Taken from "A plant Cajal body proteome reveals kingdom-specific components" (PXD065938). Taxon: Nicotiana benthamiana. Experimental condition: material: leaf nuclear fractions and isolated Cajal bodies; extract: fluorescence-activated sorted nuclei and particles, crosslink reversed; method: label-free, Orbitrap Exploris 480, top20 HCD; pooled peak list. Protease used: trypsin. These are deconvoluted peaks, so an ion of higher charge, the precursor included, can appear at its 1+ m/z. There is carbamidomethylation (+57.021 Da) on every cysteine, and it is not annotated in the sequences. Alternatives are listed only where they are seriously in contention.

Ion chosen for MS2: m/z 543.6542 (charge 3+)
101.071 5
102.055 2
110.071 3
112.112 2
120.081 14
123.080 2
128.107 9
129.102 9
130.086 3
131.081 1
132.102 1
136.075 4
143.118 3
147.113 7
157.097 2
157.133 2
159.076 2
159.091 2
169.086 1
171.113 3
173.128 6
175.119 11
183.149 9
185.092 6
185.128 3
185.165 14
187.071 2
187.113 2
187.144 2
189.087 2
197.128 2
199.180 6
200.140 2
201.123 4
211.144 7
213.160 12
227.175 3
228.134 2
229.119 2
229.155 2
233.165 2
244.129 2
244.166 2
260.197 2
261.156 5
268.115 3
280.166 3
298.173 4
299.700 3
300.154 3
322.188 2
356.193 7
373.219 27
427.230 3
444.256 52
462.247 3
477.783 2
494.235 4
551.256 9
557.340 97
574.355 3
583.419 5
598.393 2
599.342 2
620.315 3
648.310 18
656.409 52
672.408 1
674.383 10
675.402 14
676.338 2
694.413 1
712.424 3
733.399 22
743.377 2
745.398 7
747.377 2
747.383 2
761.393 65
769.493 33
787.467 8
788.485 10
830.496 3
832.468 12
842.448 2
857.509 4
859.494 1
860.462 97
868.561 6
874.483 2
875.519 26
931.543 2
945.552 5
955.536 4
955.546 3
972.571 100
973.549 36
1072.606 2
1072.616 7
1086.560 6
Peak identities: Imm-H at 110.071; a2 at 157.133; y1 at 175.119; int(PI-CO) at 183.149; b2 at 185.128; int(IV-CO) at 185.165; y3++ at 187.113; int(PI) at 211.144; int(IV) at 213.160; b3 at 322.188; y3-NH3 at 356.193; y3 at 373.219; y4-NH3 at 427.230; y4 at 444.256; b5 at 494.235; b6 at 551.256; y5 at 557.340; a7 at 620.315; b7 at 648.310; y6 at 656.409; a8 at 733.399; b8-H2O at 743.377; b8 at 761.393; y7 at 769.493; a9 at 832.468; b9-H2O at 842.448; b9 at 860.462; y8 at 868.561; a10 at 945.552; b10-H2O at 955.536; b10 at 973.549; b11 at 1072.616
Interpretation: LAHGDGPIVLVLAPTR
Confidence: 99%
Modifications: none
Chemical formula: C74H125N21O20
Calculated monoisotopic mass: 1627.9410 Da
Explained intensity: 63%
Cleavages seen: 12 of 15
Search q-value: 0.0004
Precursor neutral mass: 1627.941 Da